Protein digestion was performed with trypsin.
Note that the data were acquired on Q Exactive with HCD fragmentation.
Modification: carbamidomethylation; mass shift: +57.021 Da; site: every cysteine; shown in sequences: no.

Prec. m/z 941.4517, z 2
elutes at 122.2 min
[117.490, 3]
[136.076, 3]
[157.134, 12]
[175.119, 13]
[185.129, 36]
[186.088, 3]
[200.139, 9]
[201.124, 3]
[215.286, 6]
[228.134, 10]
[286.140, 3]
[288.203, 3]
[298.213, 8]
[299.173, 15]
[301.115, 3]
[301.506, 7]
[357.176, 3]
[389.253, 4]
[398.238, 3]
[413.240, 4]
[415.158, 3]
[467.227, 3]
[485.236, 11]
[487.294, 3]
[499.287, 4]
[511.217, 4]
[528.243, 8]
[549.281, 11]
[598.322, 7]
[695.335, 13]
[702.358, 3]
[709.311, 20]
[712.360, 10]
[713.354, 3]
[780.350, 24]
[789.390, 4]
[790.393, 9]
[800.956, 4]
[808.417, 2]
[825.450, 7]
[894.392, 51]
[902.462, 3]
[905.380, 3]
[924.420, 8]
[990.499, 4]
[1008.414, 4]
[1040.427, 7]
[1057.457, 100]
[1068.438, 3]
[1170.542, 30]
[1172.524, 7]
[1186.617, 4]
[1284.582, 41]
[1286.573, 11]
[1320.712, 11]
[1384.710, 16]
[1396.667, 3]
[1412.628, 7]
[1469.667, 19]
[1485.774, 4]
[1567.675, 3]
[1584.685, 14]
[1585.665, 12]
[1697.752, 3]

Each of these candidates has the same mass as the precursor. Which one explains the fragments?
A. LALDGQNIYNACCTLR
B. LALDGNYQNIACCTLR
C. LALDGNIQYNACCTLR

Selected: A, LALDGQNIYNACCTLR. Ion matches (b and y): 19 for A, 13 for B and 16 for C.

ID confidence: almost certain
Peaks accounted for: 136.08 = imm Y | 157.13 = a2 | 175.12 = y1 | 185.13 = b2 | 186.09 = GQ internal | 200.14 = NI-CO internal | 228.13 = NI internal | 286.14 = LDG internal | 288.20 = y2 | 298.21 = b3 | 301.12 = DGQ internal | 357.18 = ALDG internal | 389.25 = y3 | 413.24 = b4 | 415.16 = DGQN internal | 549.28 = y4 | 598.32 = b6 | 695.34 = b7-NH3 | 709.31 = y5 | 712.36 = b7 | 780.35 = y6 | 808.42 = b8-NH3 | 825.45 = b8 | 894.39 = y7 | 1040.43 = y8-NH3 | 1057.46 = y8 | 1170.54 = y9 | 1284.58 = y10 | 1412.63 = y11 | 1469.67 = y12 | 1567.68 = y13-NH3 | 1584.69 = y13